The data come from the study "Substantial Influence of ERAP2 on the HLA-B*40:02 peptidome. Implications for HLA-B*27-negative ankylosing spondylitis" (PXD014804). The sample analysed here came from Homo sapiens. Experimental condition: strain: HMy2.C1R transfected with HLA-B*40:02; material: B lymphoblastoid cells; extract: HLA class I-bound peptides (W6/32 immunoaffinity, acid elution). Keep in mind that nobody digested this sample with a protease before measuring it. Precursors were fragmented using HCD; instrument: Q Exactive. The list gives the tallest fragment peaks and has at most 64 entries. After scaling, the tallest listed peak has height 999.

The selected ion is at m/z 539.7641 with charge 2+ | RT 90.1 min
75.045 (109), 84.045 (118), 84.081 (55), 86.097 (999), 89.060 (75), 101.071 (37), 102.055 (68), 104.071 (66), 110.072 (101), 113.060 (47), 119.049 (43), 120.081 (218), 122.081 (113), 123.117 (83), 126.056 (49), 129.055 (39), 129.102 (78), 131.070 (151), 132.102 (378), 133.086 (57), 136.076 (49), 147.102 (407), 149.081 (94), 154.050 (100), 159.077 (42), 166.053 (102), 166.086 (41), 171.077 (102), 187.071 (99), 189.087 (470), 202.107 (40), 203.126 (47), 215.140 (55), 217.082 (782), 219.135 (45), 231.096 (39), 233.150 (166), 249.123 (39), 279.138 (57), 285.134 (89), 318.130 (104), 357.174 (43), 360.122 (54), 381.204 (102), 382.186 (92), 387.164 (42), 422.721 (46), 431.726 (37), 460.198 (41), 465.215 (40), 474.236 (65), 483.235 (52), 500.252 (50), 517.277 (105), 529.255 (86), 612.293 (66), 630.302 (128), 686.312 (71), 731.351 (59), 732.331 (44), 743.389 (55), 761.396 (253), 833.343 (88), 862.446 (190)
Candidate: SETPFHFTL
Reliability: fairly high, 95%
Alternatives: -
Modifications: none
Elemental formula: C51H71N11O15
Monoisotopic mass: 1077.5131 Da
Bond coverage: 5 of 8
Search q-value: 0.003
Source protein: TP53-binding protein 1 (TP53BP1, Q12888)
Location: 900-908
Protein's organism: Homo sapiens
Stretches of unproven order: S1-E2, P4-F5, H6-F7
Assignments: 84.045 imm E-H2O | 86.097 imm L/I | 102.055 imm E | 110.072 imm H | 120.081 imm F | 132.102 y1 | 189.087 a2 | 215.140 y2-H2O | 217.082 b2 | 231.096 internal ET | 233.150 y2 | 249.123 internal FT | 285.134 internal FH | 318.130 b3 | 381.204 y6(2+) | 382.186 internal PFH | 422.721 y7-H2O(2+) | 431.726 y7(2+) | 465.215 b8-H2O(2+) | 483.235 internal TPFH | 517.277 y4 | 529.255 internal PFHF | 630.302 internal PFHFT | 743.389 y6-H2O | 761.396 y6 | 862.446 y7